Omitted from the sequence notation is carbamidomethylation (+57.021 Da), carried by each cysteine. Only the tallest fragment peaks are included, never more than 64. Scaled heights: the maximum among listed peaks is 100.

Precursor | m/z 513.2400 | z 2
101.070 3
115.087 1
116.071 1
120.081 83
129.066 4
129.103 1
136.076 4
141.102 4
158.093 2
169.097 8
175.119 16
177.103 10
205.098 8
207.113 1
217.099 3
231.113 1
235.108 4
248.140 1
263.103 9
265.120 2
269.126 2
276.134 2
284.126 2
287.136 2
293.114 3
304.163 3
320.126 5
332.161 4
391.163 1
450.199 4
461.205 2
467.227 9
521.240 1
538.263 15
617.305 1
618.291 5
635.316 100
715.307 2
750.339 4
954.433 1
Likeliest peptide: AGFDPAYER
Estimated probability: 99%
Mods: none
Molecular formula: C46H64N12O15
Theoretical neutral mass: 1024.4614 Da
Share of listed intensity explained: 97%
Backbone bonds with an ion: 8 of 8
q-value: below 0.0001
Assigned peaks:
101.070 3 a2
115.087 1 unknown
116.071 1 unknown
120.081 83 imm(F)
129.066 4 b2
129.103 1 unknown
136.076 4 imm(Y)
141.102 4 int(PA-CO)
158.093 2 y1-NH3
169.097 8 int(PA)
175.119 16 y1
177.103 10 int(GF-CO)
205.098 8 int(GF)
207.113 1 int(AY-CO)
217.099 3 unknown
231.113 1 unknown
235.108 4 int(AY)
248.140 1 a3
263.103 9 int(FD)
265.120 2 int(YE-CO)
269.126 2 unknown
276.134 2 b3
284.126 2 int(DPA)
287.136 2 y2-NH3
293.114 3 int(YE)
304.163 3 y2
320.126 5 int(GFD)
332.161 4 int(PAY)
391.163 1 b4
450.199 4 y3-NH3
461.205 2 int(PAYE)
467.227 9 y3
521.240 1 y4-NH3
538.263 15 y4
617.305 1 y5-H2O
618.291 5 y5-NH3
635.316 100 y5
715.307 2 unknown
750.339 4 y6
954.433 1 y8

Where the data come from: Sample details: material: cell pellet. The proteins were cleaved with trypsin. These spectra were measured on Q Exactive.